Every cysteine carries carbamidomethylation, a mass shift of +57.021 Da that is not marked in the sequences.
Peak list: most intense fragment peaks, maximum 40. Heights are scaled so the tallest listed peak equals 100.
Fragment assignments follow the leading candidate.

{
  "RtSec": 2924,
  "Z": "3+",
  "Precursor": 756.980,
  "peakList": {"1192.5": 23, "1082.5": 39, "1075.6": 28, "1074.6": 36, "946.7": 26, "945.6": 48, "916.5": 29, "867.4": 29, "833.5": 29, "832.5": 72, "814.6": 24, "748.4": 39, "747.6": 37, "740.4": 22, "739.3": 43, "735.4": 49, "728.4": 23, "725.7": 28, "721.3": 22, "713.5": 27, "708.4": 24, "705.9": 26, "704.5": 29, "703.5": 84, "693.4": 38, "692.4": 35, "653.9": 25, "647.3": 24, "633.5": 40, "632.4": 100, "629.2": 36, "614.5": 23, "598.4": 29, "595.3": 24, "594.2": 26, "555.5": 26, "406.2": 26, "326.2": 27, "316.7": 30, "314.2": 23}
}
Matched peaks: 406.2 y4 | 594.2 b5 | 598.4 b11^2 | 632.4 y6 | 633.5 y6 isotope | 653.9 b12-18^2 | 703.5 y7 | 704.5 y7 isotope | 832.5 y8 | 833.5 y8 isotope | 867.4 b8 | 945.6 y9 | 946.7 y9 isotope | 1074.6 y10 | 1075.6 y10 isotope | 1082.5 b10
Shortlist: {"SCCGESADTNLEIEAPEN[Deamidated]GSK": 0.85}
Modifications: deamidation on N18
Formula: C88H141N25O41S2
Monoisotopic mass: 2267.9158 Da
Share of listed intensity explained: 49%
Bonds covered: 9 of 20
From protein: IMC sub-compartment protein ISP2 (ISP2, A0A125YYN0)
Protein positions: 7-27
Organism: Toxoplasma gondii
Precursor neutral mass: 2267.918 Da
Residues whose order the peaks leave open: S1-E5, S6-D8, T9-N10, P16-E17, N18-K21

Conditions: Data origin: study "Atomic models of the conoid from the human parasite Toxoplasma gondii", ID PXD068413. Origin (species): Toxoplasma gondii. The peptides come from proteins digested with trypsin. The peptides were measured on Orbitrap Eclipse. Low-resolution MS/MS; allow 0.5 m/z on fragment masses.